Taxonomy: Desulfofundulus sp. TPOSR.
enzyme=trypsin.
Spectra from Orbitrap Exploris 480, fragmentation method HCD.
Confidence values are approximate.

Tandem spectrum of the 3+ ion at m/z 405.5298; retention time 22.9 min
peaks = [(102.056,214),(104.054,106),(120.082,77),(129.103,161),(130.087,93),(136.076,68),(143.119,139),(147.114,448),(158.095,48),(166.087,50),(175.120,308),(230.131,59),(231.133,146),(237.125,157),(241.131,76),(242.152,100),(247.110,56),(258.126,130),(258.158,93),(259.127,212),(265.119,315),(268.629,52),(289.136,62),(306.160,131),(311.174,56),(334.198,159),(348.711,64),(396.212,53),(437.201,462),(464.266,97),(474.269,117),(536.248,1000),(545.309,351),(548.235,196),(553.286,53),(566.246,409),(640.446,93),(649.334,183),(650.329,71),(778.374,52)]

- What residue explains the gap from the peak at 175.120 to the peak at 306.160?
  The residue matching the gap of 131.040 is methionine (M), residue mass 131.040.

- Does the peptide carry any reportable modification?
  The answer is no.

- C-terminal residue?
  Arginine, R.

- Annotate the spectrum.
  175.120 y(1), 306.160 y(2), 437.201 y(3), 566.246 y(4), 258.158 b(2), 536.248 b(4), 268.629 b(4)(2+), 649.334 b(5), 778.374 b(6), 158.095 y(1)-17, 289.136 y(2)-17, 548.235 y(4)-18, 241.131 b(2)-17, 102.056 imm. E, 104.054 imm. M, 136.076 imm. Y

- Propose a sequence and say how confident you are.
  TRYDIEMMR [very high, 99%]

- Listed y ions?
  y1, y2, y3 and y4.

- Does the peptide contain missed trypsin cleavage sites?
  1 (after R2).